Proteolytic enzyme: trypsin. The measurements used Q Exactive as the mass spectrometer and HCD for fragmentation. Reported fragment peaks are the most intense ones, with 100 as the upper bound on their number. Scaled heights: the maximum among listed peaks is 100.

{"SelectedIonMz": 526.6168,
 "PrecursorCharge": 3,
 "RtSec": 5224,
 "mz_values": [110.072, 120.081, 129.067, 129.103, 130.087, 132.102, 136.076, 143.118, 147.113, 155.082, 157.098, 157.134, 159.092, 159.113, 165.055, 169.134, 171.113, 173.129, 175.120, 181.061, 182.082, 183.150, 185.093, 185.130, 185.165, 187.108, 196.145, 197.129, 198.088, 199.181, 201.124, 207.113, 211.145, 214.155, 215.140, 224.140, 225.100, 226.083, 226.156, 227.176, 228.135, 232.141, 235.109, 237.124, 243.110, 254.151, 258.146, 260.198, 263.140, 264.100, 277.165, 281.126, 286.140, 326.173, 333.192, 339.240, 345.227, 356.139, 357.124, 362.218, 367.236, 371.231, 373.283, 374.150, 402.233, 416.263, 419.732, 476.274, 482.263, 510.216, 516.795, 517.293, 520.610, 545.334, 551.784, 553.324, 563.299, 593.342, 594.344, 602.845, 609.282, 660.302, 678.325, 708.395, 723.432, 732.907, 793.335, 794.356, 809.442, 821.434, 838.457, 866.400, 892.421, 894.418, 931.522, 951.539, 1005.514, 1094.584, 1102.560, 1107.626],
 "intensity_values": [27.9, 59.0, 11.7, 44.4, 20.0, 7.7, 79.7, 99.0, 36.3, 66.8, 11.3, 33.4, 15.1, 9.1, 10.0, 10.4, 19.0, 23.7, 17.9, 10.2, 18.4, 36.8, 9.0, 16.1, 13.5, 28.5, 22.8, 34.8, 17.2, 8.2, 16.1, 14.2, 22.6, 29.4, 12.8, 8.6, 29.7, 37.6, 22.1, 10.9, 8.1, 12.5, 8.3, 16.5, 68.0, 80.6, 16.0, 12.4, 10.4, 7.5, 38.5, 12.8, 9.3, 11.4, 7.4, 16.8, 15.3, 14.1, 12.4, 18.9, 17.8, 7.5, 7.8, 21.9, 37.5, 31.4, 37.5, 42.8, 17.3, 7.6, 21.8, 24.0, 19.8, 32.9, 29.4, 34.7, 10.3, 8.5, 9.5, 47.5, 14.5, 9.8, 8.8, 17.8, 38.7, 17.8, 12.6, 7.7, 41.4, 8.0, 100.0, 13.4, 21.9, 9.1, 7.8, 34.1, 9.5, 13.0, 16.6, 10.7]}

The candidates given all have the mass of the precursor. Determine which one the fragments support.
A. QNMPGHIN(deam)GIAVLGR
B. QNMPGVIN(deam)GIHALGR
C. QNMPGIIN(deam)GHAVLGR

Answer: B, QNMPGVIN(deam)GIHALGR. Compare the matched b and y ions: 7 for A, 16 for B and 7 for C.

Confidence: 99%
Ion assignments:
ion	m/z
imm H	110.072
y1	175.120
b2-H2O	225.100
b2-NH3	226.083
y2	232.141
b2	243.110
internal-PGV	254.151
y5^2	277.165
internal-IN(deam)G	286.140
y3	345.227
b3-H2O	356.139
b3-NH3	357.124
y7^2	362.218
internal-PGVI	367.236
b3	374.150
y12^3	402.233
y4	416.263
y8^2	419.732
y9^2	476.274
internal-PGVIN(deam)	482.263
b5-H2O	510.216
y10-NH3^2	517.293
prec-H2O^3	520.610
y5	553.324
y12^2	602.845
b6-H2O	609.282
y7	723.432
y8-NH3	821.434
y8	838.457
b9-H2O	894.418
y9	951.539
y11	1107.626